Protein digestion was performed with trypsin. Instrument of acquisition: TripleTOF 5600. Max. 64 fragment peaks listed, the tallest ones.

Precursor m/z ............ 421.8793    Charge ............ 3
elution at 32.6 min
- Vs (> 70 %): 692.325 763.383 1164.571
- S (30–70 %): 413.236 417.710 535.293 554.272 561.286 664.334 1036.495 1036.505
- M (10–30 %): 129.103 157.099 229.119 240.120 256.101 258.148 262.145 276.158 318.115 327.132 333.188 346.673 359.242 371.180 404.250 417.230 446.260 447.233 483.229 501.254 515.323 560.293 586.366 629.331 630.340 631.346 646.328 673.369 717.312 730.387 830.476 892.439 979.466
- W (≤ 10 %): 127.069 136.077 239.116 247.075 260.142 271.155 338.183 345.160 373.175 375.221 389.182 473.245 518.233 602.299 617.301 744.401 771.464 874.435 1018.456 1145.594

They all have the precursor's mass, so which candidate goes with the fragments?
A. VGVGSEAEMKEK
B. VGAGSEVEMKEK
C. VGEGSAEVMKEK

Answer B: VGAGSEVEMKEK. For the b and y ions, the match counts are 7 for A, 10 for B and 6 for C.

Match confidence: 0.99
Explained peaks:
mz,ion
276.158,y2
404.250,y3
535.293,y4
664.334,y5
892.439,y7
979.466,y8
1036.495,y9
554.272,y10++
1164.571,y11
157.099,b2
258.148,y2-H2O
646.328,y5-H2O
874.435,y7-H2O
483.229,b6-H2O
129.103,a2
373.175,internal-GSEV